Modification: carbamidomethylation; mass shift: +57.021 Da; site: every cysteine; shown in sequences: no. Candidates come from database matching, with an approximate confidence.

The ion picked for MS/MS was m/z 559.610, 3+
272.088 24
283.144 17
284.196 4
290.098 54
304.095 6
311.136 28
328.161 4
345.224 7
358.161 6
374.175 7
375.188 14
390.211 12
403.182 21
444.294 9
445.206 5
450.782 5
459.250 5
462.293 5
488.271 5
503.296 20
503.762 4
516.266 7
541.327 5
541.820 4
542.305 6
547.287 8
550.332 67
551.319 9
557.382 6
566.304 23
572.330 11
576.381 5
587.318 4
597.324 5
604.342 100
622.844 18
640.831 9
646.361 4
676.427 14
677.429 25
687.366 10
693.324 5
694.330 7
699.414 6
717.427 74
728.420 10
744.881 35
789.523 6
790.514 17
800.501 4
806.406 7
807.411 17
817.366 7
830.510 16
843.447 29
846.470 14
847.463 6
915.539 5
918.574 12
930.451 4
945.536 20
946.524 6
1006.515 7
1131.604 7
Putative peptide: GMDELSEDDKLVVAR [90%]
Elemental formula: C69H117N19O27S; Share of listed intensity explained: 14%; Protein match: ATP synthase subunit beta (atpD, Q1CX36); Organism: Myxococcus xanthus; Observed mass: 1675.808 Da; Order not shown by the fragments: G1-M2, S6-E7, D9-K10, V13-R15
Fragment ions: 345.224 is y3, 444.294 is y4, 557.382 is y5, 800.501 is y7, 915.539 is y8, 1131.604 is y10, 566.304 is y10(2+), 622.844 is y11(2+), 687.366 is y12(2+), 744.881 is y13(2+), 304.095 is b3

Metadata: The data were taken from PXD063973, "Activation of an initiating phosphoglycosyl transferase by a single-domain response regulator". The biological source of the sample is Myxococcus xanthus DK 1622. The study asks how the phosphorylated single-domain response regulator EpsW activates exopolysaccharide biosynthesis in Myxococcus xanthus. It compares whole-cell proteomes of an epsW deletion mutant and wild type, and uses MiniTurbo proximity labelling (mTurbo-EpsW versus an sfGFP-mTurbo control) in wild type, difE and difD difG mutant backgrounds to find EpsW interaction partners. Sample conditions: strain: DK1622 background; material: cells. The peptides come from proteins digested with trypsin. The fragmentation method was HCD, and the measurements were made on Orbitrap Exploris 480.